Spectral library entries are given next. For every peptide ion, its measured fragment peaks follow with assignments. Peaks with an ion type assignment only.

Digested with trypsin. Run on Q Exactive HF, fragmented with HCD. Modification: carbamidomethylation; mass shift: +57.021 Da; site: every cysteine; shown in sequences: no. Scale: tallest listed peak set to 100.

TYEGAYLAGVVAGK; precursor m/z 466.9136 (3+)
mass=102.055 | i=24 | id=imm E
mass=129.102 | i=76 | id=y_1-H2O
mass=130.086 | i=18 | id=y_1-NH3
mass=136.076 | i=100 | id=imm Y
mass=147.113 | i=35 | id=y_1
mass=186.123 | i=7 | id=y_2-H2O
mass=204.134 | i=31 | id=y_2
mass=228.134 | i=20 | id=internal AGV
mass=237.123 | i=43 | id=a_2
mass=247.107 | i=8 | id=b_2-H2O
mass=256.163 | i=7 | id=internal GVV
mass=265.117 | i=8 | id=b_2
mass=275.171 | i=76 | id=y_3
mass=374.239 | i=47 | id=y_4
mass=473.306 | i=9 | id=y_5
mass=504.204 | i=31 | id=b_5-H2O
mass=522.218 | i=21 | id=b_5
mass=530.329 | i=85 | id=y_6
mass=601.365 | i=77 | id=y_7
mass=667.269 | i=21 | id=b_6-H2O
ID confidence: very high, 99%

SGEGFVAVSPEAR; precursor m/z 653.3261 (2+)
mass=102.055 | i=14 | id=imm E
mass=120.081 | i=24 | id=imm F
mass=145.061 | i=7 | id=b_2
mass=175.118 | i=15 | id=y_1
mass=244.094 | i=6 | id=internal GEG
mass=246.155 | i=17 | id=y_2
mass=256.095 | i=5 | id=b_3-H2O
mass=274.099 | i=5 | id=b_3
mass=313.115 | i=5 | id=b_4-H2O
mass=331.125 | i=9 | id=b_4
mass=450.197 | i=18 | id=a_5
mass=455.228 | i=5 | id=y_4-NH3
mass=460.180 | i=6 | id=b_5-H2O
mass=472.251 | i=17 | id=y_4
mass=478.193 | i=8 | id=b_5
mass=559.284 | i=41 | id=y_5
mass=630.283 | i=5 | id=b_7-H2O
mass=658.349 | i=30 | id=y_6
mass=729.388 | i=100 | id=y_7
mass=828.459 | i=62 | id=y_8
mass=975.519 | i=16 | id=y_9
mass=1032.542 | i=17 | id=y_10
ID confidence: very high, 99%

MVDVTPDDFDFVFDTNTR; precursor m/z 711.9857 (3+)
mass=104.053 | i=6 | id=imm M
mass=120.081 | i=100 | id=imm F
mass=175.119 | i=8 | id=y_1
mass=201.123 | i=2 | id=internal VT
mass=203.121 | i=17 | id=a_2
mass=213.087 | i=2 | id=internal PD
mass=219.149 | i=7 | id=internal FV-CO
mass=231.116 | i=6 | id=b_2
mass=235.108 | i=6 | id=internal DF-CO
mass=247.144 | i=2 | id=internal FV
mass=263.101 | i=6 | id=internal DF
mass=276.166 | i=2 | id=y_2
mass=298.142 | i=2 | id=internal DVT-H2O
mass=316.150 | i=5 | id=internal DVT
mass=328.114 | i=8 | id=internal PDD
mass=346.142 | i=10 | id=b_3
mass=378.128 | i=2 | id=internal DDF
mass=417.216 | i=3 | id=a_4
mass=445.209 | i=7 | id=b_4
mass=491.256 | i=22 | id=y_4
mass=528.249 | i=3 | id=b_5-H2O
mass=546.257 | i=7 | id=b_5
mass=590.206 | i=23 | id=internal PDDFD
mass=606.282 | i=29 | id=y_5
mass=735.338 | i=5 | id=y_6-H2O
mass=753.350 | i=62 | id=y_6
mass=852.419 | i=19 | id=y_7
mass=873.374 | i=2 | id=b_8
mass=999.485 | i=10 | id=y_8
mass=1114.522 | i=2 | id=y_9
mass=1135.461 | i=5 | id=b_10
ID confidence: very high, 99%